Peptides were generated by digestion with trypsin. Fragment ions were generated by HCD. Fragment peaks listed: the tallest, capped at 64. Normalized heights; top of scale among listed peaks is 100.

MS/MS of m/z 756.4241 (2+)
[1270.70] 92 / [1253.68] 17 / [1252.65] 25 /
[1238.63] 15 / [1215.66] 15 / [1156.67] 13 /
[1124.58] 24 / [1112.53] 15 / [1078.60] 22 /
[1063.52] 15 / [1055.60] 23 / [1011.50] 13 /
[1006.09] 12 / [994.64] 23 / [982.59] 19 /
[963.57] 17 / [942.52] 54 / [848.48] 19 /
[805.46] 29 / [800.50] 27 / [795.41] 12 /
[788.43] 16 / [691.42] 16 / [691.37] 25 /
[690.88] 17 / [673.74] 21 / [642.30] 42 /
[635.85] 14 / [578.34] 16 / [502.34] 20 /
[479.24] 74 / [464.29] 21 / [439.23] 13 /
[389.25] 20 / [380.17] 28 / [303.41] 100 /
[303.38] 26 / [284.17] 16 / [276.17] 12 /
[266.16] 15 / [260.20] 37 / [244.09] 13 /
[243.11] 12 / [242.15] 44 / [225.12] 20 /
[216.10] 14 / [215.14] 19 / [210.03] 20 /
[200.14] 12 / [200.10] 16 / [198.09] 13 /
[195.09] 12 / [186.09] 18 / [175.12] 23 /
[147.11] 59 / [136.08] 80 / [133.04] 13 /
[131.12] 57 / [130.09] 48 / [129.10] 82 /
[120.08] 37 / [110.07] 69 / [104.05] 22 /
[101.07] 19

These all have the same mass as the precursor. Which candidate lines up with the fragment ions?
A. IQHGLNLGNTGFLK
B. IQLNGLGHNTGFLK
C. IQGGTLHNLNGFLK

It's C: IQGGTLHNLNGFLK.

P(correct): 0.99
Explained peaks:
y1 +K 147.11
y2 +L 260.20
y4 +GF 464.29
y5 +N 578.34
y6 +L 691.42
y7 +N 805.46
y8 +H 942.52
y9 +L 1055.60
y10 +T 1156.67
y12 +GG 1270.70
y12^2 635.85
b2 +IQ 242.15
b12 1252.65
y1-H2O 129.10
y1-NH3 130.09
y7-NH3 788.43
y12-NH3 1253.68
y13-H2O^2 690.88
y13-NH3^2 691.37
b2-NH3 225.12
b5-H2O 439.23
GGT-H2O internal 198.09
GGT internal 216.10
QGG internal 243.11
HNLN internal 479.24
immonium Q 101.07
immonium H 110.07
immonium F 120.08
Likely interfering peptide: STSC(+57.02)DYNALLLTR, charge 2, m/z 757.37; its peaks: y1 175.12, y2 276.17, y3 389.25, y4 502.34, y7 800.50, y8 963.57, y9 1078.60, y10 1238.63